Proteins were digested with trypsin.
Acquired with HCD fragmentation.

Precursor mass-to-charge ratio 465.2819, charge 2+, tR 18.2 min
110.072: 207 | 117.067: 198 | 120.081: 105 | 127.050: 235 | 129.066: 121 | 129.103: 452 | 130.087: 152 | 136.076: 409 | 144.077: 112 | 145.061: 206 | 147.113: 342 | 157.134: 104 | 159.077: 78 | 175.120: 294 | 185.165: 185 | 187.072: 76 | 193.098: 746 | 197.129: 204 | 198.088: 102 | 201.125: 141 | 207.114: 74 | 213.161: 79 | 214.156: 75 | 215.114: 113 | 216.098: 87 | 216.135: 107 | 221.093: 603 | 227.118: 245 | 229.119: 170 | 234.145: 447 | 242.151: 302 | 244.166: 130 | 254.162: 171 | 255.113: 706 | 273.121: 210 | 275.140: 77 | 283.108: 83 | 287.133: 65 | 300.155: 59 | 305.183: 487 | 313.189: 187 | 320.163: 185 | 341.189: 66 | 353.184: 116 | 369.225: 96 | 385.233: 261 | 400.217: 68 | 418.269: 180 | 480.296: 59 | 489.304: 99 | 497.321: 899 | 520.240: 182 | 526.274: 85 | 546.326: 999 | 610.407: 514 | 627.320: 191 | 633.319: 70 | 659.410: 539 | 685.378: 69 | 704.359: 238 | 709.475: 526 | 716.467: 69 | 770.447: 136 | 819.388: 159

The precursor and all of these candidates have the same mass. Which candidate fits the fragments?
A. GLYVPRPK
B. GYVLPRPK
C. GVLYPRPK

Answer: B, GYVLPRPK.

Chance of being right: 95%
Peak labels:
129.103: y1-18
130.087: y1-17
136.076: immonium Y
147.113: y1
193.098: a2
221.093: b2
244.166: y2
320.163: b3
480.296: y4-17
497.321: y4
610.407: y5
709.475: y6
Probable second peptide in the scan: GSQLGAIASK [z=2] - b2 145.061, y2 234.145, b3 273.121, y3 305.183, y4 418.269, y5 489.304, y6 546.326, y7 659.410